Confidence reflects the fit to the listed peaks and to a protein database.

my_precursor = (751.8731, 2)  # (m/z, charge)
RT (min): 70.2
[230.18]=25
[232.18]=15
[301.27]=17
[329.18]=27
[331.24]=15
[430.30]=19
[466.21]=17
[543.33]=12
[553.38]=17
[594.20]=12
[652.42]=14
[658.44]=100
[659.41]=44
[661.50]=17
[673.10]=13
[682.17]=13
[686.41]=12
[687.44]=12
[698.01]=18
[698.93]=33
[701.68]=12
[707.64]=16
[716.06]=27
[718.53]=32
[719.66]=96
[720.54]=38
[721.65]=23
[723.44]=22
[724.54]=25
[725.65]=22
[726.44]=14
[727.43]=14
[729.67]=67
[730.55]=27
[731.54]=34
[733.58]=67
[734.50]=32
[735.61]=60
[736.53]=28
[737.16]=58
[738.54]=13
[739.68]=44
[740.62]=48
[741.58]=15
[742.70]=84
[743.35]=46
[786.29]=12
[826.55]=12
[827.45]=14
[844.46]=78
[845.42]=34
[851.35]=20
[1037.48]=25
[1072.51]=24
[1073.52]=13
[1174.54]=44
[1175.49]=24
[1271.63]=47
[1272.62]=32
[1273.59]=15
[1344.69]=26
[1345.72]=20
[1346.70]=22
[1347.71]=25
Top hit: [TMT6plex]-VHSVAWSC[Carbamidomethyl]DGR
Confidence in the match: 0.99
Modifications: a TMT 6/10/11-plex tag on the N-terminus and carbamidomethylation on C8; Formula: C61[13C]4H100N19[15N]O19S; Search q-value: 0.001; Protein's organism: Homo sapiens; Residues the ladder does not order: S7-D9, G10-R11
Peak labels: y(2) 232.18, a(1) 301.27, b(1) 329.18, b(2) 466.21, b(3) 553.38, y(5) 594.20, b(4) 652.42, b(5) 723.44, p-H2O^2 742.70, y(7) 851.35, y(9) 1037.48, y(10) 1174.54, y(10)+i 1175.49, b(9) 1271.63, b(9)+i 1272.62

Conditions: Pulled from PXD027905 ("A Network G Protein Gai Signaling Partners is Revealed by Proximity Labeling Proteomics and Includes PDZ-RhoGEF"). The sample was taken from Homo sapiens. The study used BioID2 proximity labeling in intact cells to find proteins that selectively interact with the GTP-bound (active) form of Gαi1. Biotinylated proteins from cells expressing BioID2-tagged Gαi1 constructs, including a constitutively active mutant, were compared by TMT 10-plex quantitative proteomics. All conditions are multiplexed in one pooled, fractionated sample. Protein digestion was performed with trypsin. Note that the data were acquired on Orbitrap Fusion with CID fragmentation. Low-resolution MS/MS; allow 0.5 m/z on fragment masses.